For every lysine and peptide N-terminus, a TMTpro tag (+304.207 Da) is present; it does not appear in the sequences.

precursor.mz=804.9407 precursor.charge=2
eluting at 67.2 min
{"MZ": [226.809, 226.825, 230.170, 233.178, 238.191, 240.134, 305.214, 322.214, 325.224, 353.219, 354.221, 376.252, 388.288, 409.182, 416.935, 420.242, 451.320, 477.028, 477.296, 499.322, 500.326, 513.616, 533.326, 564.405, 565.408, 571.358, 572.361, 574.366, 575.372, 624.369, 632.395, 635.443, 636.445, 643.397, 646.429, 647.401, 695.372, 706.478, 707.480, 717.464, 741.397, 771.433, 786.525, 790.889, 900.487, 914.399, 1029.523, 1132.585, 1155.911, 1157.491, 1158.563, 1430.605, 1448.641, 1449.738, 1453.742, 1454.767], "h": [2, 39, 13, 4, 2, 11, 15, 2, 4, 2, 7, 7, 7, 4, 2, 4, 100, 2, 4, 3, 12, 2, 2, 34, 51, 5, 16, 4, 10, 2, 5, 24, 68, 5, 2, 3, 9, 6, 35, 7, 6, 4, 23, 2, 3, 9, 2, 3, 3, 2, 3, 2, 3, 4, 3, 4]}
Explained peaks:
- 451.320: y1
- 1132.585: y6
- 376.252: b1
- 477.296: b2
- 624.369: b3
- 771.433: b4
- 900.487: b5
- 1029.523: b6
- 1158.563: b7
- 305.214: tag ion
Call: ATFFEEEK (confidence 99%)
Molecular formula: C62[13C]14H115N11[15N]4O22
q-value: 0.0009
Species: Bdellovibrio bacteriovorus
Residues whose order the peaks leave open: none

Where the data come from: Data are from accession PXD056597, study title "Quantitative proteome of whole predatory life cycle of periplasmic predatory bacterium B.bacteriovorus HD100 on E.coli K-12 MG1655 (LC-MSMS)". The sample material stems from Bdellovibrio bacteriovorus HD100. Sample details: strain: HD100 and K-12 MG1655; material: cell pellet; genotype: wild type; medium: Ca/HEPES buffer. The proteins had been digested by trypsin. Measurements were performed with Orbitrap Fusion Lumos as the instrument.